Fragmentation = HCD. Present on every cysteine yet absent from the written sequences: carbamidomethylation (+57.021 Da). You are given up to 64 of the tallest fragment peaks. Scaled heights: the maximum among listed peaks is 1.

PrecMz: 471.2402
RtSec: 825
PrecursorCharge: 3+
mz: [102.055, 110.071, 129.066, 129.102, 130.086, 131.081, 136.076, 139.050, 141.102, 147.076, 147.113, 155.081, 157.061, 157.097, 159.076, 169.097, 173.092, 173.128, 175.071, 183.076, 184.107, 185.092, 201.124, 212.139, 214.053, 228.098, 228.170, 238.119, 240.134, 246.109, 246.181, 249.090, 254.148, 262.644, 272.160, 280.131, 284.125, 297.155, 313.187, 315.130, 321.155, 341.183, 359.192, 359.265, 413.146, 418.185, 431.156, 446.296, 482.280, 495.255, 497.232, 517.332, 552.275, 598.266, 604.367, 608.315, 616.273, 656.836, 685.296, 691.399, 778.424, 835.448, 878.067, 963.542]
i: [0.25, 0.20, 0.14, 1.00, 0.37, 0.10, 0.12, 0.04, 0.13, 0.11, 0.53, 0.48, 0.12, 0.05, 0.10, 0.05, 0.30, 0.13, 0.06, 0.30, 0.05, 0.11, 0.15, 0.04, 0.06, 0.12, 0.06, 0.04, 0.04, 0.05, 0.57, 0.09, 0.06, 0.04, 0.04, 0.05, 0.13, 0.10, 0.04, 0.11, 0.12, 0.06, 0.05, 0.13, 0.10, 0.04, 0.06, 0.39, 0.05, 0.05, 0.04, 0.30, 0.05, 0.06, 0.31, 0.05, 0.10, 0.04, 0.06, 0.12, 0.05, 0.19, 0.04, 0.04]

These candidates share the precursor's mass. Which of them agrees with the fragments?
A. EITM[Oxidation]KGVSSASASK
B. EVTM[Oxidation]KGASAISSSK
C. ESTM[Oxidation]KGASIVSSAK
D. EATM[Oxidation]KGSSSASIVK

Candidate D. Matched b and y ions: 1 for A, 1 for B, 3 for C and 11 for D.

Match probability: 0.99
Fragment matches: 147.11 -> y1, 246.18 -> y2, 359.27 -> y3, 446.30 -> y4, 517.33 -> y5, 604.37 -> y6, 691.40 -> y7, 778.42 -> y8, 835.45 -> y9, 963.54 -> y10, 482.28 -> y10++, 129.10 -> y1-H2O, 130.09 -> y1-NH3, 228.17 -> y2-H2O, 183.08 -> b2-H2O, 284.13 -> b3-H2O, 431.16 -> b4-H2O, 280.13 -> b5-H2O++, 616.27 -> b6-H2O, 102.06 -> a1, 173.09 -> a2, 131.08 -> int SA-CO, 147.08 -> int SS-CO, 157.06 -> int SS-H2O, 159.08 -> int SA, 173.13 -> int SI-CO, 175.07 -> int SS, 201.12 -> int SI, 228.10 -> int SSA-H2O, 246.11 -> int SSA, 249.09 -> int TM[Oxidation], 254.15 -> int ASI-H2O, 272.16 -> int ASI, 359.19 -> int SASI